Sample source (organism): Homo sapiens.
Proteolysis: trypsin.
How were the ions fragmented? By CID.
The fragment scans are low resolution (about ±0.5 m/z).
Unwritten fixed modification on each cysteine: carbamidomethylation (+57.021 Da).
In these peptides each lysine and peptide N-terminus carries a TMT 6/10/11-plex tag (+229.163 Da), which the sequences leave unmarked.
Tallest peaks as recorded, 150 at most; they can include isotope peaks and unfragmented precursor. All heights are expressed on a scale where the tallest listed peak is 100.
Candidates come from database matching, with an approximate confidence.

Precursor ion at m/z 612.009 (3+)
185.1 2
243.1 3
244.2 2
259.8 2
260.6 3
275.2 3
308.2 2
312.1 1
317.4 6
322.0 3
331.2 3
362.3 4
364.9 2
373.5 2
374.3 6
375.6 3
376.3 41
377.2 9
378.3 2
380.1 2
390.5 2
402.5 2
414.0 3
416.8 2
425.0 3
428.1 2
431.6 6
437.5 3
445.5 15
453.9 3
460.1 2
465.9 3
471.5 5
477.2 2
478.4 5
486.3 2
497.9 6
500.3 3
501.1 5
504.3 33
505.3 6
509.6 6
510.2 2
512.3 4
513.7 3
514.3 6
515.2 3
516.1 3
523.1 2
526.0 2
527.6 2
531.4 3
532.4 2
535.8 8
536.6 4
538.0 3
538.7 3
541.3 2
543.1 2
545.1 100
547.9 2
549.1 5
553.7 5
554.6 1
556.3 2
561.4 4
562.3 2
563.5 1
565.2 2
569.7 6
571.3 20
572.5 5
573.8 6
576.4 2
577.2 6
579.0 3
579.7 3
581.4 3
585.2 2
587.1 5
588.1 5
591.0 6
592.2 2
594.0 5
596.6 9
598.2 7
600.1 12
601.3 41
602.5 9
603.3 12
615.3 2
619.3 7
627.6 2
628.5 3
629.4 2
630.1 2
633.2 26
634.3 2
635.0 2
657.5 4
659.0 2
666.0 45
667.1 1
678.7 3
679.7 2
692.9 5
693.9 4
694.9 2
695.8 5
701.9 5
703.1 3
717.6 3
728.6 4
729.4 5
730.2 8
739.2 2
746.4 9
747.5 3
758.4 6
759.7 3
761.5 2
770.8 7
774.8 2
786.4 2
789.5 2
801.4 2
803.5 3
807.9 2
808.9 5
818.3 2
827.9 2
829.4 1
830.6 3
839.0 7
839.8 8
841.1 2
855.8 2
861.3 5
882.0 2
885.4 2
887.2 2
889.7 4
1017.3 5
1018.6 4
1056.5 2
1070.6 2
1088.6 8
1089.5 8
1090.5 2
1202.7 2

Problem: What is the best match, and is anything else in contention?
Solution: QLTADMQALEQK
Match probability: 0.99
Lower-ranked matches: nothing close

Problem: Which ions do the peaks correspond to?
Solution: 376.3 (y1+) | 504.3 (y2+) | 633.2 (y3+) | 746.4 (y4+) | 596.6 (y8++) | 758.4 (b5+) | 445.5 (b6++) | 1088.6 (b8+) | 545.1 (b8++) | 601.3 (b9++) | 666.0 (b10++) | 730.2 (b11++ or y11-H2O++) | 377.2 (y1+ 13C) | 505.3 (y2+ 13C) | 634.3 (y3+ 13C) | 747.5 (y4+ 13C)

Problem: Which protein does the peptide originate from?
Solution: KN motif and ankyrin repeat domain-containing protein 1 (KANK1, Q14678), residues 369 to 380.

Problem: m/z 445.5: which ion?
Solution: Identity of m/z 445.5: b6++ - the first 6 residues (QLTADM), charge 2+.